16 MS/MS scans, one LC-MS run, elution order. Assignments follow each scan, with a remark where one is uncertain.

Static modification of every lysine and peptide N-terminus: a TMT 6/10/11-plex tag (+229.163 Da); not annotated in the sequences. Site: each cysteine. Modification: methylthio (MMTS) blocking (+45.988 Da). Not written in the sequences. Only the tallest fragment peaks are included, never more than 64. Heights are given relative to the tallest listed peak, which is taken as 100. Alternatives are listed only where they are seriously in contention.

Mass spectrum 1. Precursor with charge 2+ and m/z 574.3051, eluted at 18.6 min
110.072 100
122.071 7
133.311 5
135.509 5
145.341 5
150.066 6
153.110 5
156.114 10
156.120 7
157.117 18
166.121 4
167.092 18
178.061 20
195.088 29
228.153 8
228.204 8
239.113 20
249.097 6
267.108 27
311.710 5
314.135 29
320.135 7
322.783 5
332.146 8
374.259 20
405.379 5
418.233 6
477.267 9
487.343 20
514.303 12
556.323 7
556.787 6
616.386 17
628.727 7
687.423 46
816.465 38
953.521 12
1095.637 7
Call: unknown

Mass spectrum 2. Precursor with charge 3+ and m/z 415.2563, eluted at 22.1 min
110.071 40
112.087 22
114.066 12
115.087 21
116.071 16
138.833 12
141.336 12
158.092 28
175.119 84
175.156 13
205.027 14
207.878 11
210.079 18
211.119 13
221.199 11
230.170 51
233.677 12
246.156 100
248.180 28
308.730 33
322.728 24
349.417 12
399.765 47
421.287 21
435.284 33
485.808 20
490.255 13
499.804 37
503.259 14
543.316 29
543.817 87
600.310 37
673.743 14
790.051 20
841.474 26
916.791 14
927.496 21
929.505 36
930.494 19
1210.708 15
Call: GKPGAEAR
Match confidence: good
Intensity explained: 44%
Bond coverage: 6 of 7
Identified fragments: y1 175.119 | y2 246.156 | y5 503.259 | y6 600.310 | b2(2+) 322.728 | b4(2+) 399.765 | b5(2+) 435.284 | b6(2+) 499.804 | y1-17 158.092 | immonium R-17 112.087 | whole tag 230.170

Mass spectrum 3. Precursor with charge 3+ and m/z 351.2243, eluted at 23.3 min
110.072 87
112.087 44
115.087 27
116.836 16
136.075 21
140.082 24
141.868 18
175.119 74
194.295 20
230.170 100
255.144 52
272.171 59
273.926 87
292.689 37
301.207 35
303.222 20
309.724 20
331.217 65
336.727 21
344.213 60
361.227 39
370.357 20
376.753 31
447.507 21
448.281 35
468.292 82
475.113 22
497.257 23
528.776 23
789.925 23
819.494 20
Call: TPRPVPR
Match confidence: fair
Identified fragments: y1 175.119 | y2 272.171 | y4 468.292 | y6(2+) 361.227 | b1 331.217 | b3(2+) 292.689 | y2-17 255.144 | a1 303.222 | immonium R-17 112.087 | whole tag 230.170

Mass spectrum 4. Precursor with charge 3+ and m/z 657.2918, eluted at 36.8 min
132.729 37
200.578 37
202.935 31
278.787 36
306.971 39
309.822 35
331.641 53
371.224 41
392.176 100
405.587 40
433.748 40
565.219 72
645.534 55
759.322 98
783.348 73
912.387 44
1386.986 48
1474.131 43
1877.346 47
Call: HEDGDEVAEPPPSGCR
Match confidence: good
Intensity explained: 45%
Bond coverage: 5 of 15
Identified fragments: y5 565.219 | y6(2+) 331.641 | y7 759.322 | b5 783.348 | b5(2+) 392.176 | b6 912.387

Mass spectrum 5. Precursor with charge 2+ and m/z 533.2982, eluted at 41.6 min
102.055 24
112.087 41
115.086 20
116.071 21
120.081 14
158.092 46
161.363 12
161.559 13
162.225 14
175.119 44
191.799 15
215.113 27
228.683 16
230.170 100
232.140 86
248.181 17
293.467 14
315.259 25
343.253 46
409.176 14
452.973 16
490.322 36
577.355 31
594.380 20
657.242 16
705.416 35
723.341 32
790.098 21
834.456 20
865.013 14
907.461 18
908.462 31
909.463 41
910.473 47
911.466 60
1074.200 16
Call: LFSQEGR
Match confidence: good
Intensity explained: 57%
Bond coverage: 6 of 6
Identified fragments: y1 175.119 | y2 232.140 | y6 723.341 | b1 343.253 | b2 490.322 | b3 577.355 | b4 705.416 | b5 834.456 | y1-17 158.092 | y2-17 215.113 | a1 315.259 | immonium E 102.055 | immonium R-17 112.087 | immonium F 120.081 | whole tag 230.170

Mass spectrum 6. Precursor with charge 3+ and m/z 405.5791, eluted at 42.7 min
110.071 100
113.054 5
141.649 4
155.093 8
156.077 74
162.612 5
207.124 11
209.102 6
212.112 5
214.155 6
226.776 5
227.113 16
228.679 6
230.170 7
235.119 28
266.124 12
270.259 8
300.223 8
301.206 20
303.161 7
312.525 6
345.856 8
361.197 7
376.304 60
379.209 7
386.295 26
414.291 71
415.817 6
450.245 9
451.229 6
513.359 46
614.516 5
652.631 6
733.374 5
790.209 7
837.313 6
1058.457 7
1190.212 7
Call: no reliable match

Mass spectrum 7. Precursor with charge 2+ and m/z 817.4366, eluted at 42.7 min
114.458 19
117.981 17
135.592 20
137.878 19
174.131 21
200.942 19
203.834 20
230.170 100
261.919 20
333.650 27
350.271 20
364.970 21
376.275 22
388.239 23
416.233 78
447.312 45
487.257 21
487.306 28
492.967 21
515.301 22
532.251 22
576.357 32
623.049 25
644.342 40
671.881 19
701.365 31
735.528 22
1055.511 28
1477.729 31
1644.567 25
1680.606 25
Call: GEVEGVEEEAK
Match confidence: good
Intensity explained: 50%
Bond coverage: 7 of 10
Identified fragments: y1 376.275 | y2 447.312 | y3 576.357 | b2 416.233 | b3 515.301 | b4 644.342 | b5 701.365 | y7-17(2+) 487.257 | a2 388.239 | a3 487.306 | whole tag 230.170

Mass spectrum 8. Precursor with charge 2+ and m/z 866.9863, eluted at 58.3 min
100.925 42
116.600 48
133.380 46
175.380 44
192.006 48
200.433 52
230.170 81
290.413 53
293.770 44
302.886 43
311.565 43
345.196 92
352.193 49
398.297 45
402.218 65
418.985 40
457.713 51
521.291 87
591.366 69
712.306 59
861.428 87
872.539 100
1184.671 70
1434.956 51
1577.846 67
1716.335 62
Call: DGFPSGAPALNTK
Match confidence: fair
Identified fragments: y3 591.366 | y6 872.539 | y10 1184.671 | b1 345.196 | b2 402.218 | b7 861.428 | a3 521.291 | whole tag 230.170

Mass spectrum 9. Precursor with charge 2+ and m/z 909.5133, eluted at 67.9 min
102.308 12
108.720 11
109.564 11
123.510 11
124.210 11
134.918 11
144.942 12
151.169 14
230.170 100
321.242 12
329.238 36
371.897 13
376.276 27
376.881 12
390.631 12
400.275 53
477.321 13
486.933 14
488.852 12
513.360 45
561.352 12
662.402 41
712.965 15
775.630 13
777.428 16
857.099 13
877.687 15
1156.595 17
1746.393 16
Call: VALWNEVDGQTK
Match confidence: good
Intensity explained: 55%
Bond coverage: 7 of 11
Identified fragments: y1 376.276 | y2 477.321 | y4 662.402 | y5 777.428 | b1 329.238 | b2 400.275 | b3 513.360 | whole tag 230.170

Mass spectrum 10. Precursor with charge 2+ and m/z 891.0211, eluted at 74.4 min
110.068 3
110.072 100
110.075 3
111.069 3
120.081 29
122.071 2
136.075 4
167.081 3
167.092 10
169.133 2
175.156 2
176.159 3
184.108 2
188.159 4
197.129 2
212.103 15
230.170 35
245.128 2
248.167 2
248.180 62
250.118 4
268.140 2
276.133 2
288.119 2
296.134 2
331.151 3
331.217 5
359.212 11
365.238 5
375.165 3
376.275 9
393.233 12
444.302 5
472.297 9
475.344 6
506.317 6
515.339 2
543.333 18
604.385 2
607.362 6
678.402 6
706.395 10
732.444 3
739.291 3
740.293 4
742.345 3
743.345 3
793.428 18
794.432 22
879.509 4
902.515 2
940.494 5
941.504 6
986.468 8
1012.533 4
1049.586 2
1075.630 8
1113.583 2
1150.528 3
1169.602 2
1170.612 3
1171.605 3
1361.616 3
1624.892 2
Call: ELAYPVFQEVK
Match confidence: good
Intensity explained: 32%
Bond coverage: 9 of 10
Identified fragments: y1 376.275 | y2 475.344 | y3 604.385 | y4 732.444 | y5 879.509 | y7 1075.630 | b1 359.212 | b2 472.297 | b3 543.333 | b4 706.395 | b6 902.515 | b7 1049.586 | a1 331.217 | a2 444.302 | a3 515.339 | a4 678.402 | immonium F 120.081 | immonium Y 136.075 | whole tag 230.170

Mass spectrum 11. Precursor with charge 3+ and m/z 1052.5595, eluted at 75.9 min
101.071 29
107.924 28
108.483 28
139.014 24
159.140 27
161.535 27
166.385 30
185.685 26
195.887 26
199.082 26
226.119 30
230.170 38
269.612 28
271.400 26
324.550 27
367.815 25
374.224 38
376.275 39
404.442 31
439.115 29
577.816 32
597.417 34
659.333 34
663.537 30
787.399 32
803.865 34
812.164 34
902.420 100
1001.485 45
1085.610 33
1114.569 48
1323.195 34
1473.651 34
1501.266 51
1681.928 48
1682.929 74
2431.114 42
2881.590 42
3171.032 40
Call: GSGPMGADVIQMTPQEVTVNLRPGDK
Match confidence: good
Intensity explained: 37%
Bond coverage: 8 of 25
Identified fragments: y1 376.275 | y13 1681.928 | b2 374.224 | b5 659.333 | b7 787.399 | b8 902.420 | b9 1001.485 | b10 1114.569 | immonium Q 101.071 | whole tag 230.170 | y13 isotope 1682.929

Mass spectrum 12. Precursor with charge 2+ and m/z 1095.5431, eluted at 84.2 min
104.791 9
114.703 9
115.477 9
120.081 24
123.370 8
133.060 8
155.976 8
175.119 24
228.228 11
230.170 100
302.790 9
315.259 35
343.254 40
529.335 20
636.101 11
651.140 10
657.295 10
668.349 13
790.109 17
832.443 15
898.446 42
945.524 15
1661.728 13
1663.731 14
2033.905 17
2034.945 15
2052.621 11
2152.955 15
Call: LWSSELMTDTEFAFQR
Match confidence: good
Intensity explained: 64%
Bond coverage: 7 of 15
Identified fragments: y1 175.119 | y5 668.349 | y7 898.446 | y14 1661.728 | b1 343.254 | b2 529.335 | b5 832.443 | b6 945.524 | a1 315.259 | immonium F 120.081 | whole tag 230.170

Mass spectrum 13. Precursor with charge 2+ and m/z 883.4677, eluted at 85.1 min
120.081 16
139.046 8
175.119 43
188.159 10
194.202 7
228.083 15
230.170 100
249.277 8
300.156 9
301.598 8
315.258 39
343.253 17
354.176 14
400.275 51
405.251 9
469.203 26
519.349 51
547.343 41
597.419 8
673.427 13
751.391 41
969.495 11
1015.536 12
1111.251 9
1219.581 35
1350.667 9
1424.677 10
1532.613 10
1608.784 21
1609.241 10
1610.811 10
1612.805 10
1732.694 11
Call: LGFPGAQDLANMFR
Match confidence: fair
Identified fragments: y1 175.119 | y6 751.391 | y11 1219.581 | b1 343.253 | b2 400.275 | b3 547.343 | b8 1015.536 | a1 315.258 | a3 519.349 | internal-DLA 300.156 | internal-PGAQ 354.176 | internal-PGAQD 469.203 | immonium F 120.081 | whole tag 230.170

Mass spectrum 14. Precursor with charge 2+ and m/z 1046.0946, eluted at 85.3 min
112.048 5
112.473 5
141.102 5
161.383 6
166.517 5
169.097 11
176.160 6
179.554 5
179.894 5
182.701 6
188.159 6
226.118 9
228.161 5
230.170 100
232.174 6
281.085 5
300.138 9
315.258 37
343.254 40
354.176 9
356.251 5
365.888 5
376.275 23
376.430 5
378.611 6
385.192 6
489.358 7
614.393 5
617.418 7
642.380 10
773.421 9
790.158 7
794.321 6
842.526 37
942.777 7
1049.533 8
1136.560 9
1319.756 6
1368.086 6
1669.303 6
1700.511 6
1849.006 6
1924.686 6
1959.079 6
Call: LPAMMFESLPQQIK
Match confidence: good
Intensity explained: 63%
Bond coverage: 9 of 13
Identified fragments: y1 376.275 | y2 489.358 | y3 617.418 | y5 842.526 | b1 343.254 | b4 642.380 | b5 773.421 | b7 1049.533 | b8 1136.560 | a1 315.258 | internal-PAM 300.138 | internal-PQQ 354.176 | whole tag 230.170

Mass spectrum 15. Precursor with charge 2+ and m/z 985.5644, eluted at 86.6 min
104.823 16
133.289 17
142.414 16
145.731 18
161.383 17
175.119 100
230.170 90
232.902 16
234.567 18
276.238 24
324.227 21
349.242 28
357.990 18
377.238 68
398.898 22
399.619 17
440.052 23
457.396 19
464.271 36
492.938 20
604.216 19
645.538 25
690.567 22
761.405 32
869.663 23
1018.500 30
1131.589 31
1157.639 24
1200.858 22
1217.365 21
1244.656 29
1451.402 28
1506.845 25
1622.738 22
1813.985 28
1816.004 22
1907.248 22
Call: FSPAEQELLPLLLDR
Match confidence: good
Intensity explained: 48%
Bond coverage: 7 of 14
Identified fragments: y1 175.119 | y13 1506.845 | b1 377.238 | b2 464.271 | b5 761.405 | b7 1018.500 | b8 1131.589 | b9 1244.656 | a1 349.242 | internal-LLP 324.227 | whole tag 230.170

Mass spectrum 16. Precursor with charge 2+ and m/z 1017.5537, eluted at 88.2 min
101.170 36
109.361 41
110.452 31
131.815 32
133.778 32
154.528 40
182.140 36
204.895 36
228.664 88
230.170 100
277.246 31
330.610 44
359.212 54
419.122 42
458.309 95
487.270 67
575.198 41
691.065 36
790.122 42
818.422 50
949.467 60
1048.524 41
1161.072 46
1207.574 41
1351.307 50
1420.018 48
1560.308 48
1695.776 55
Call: EQMVTMVATLQDLIGR
Match confidence: good
Intensity explained: 34%
Bond coverage: 6 of 15
Identified fragments: y4 458.309 | b1 359.212 | b2 487.270 | b5 818.422 | b6 949.467 | b7 1048.524 | whole tag 230.170

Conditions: Organism: Oryctolagus cuniculus. Conditions of this sample: strain: New Zealand White; material: left ventricular myocardium; tmt channels: daunorubicin-treated and saline control, 3 animals each. Digestion of the proteins employed trypsin. How were the spectra acquired? On Q Exactive, using HCD.